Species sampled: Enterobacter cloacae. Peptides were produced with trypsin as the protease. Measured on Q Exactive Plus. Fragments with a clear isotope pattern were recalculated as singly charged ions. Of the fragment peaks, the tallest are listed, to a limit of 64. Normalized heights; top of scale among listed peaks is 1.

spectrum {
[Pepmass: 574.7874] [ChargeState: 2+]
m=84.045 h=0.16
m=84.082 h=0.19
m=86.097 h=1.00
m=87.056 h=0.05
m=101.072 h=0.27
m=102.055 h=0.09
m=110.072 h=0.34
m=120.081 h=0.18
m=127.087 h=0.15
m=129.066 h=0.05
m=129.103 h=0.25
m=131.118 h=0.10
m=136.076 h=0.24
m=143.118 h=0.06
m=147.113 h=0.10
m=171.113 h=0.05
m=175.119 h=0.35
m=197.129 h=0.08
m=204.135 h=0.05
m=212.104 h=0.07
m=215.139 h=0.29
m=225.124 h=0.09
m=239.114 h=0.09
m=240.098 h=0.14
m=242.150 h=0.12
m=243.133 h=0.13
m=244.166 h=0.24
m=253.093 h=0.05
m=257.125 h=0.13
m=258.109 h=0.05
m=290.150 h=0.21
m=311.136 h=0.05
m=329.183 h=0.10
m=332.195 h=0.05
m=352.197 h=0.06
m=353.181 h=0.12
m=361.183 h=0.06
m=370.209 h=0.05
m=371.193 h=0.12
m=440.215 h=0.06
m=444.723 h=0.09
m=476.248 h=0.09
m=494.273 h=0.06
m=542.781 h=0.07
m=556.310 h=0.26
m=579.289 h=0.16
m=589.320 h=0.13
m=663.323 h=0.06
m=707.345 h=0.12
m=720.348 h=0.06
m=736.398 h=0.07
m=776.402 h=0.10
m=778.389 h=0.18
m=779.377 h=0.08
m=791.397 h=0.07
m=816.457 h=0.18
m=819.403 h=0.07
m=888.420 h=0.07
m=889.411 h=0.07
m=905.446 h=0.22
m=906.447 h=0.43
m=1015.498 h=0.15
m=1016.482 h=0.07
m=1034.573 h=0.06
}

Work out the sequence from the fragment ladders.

The 2+ precursor at m/z 574.7874 corresponds to a neutral mass of 1147.560 Da.

Start at 19.018 (water plus a proton) and follow the y series from the C-terminus:
y1 175.119: +156.101 = R
y2 290.150: +115.031 = D
y3 361.183: +71.033 = A
y5 579.289: +218.106 = a gap that could be A + F
y6 707.345: +128.056 = Q
y7 778.389: +71.044 = A
y8 906.447: +128.058 = Q
Beyond the last y ion, up to the whole peptide (MH+): 242.12 = a gap that could be E + L/I, or K + N, or N + Q

With a proton (1.007) as the starting point, the b ladder from the N-terminus reads:
b2 243.133: +242.126 = a gap that could be E + L/I, or K + N
b3 371.193: +128.060 = Q

Combined: [242.126]QAQ[218.106]ADR. These steps give only the mass of each gap.

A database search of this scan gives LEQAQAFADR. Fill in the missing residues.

LE accounts for the 242.126 gap (calc. 242.127).
AF accounts for the 218.106 gap (calc. 218.106).
Whole peptide: calculated 1147.562 Da, measured 1147.560.

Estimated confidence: 99%
Fragment assignments: 175.119 -> y1, 290.150 -> y2, 361.183 -> y3, 579.289 -> y5, 707.345 -> y6, 778.389 -> y7, 906.447 -> y8, 243.133 -> b2, 371.193 -> b3, 888.420 -> y8-H2O, 889.411 -> y8-NH3, 444.723 -> y8-H2O++, 225.124 -> b2-H2O, 353.181 -> b3-H2O, 215.139 -> a2, 240.098 -> int EQ-H2O, 258.109 -> int EQ, 84.045 -> imm. E-H2O, 86.097 -> imm. L/I, 101.072 -> imm. Q, 102.055 -> imm. E, 120.081 -> imm. F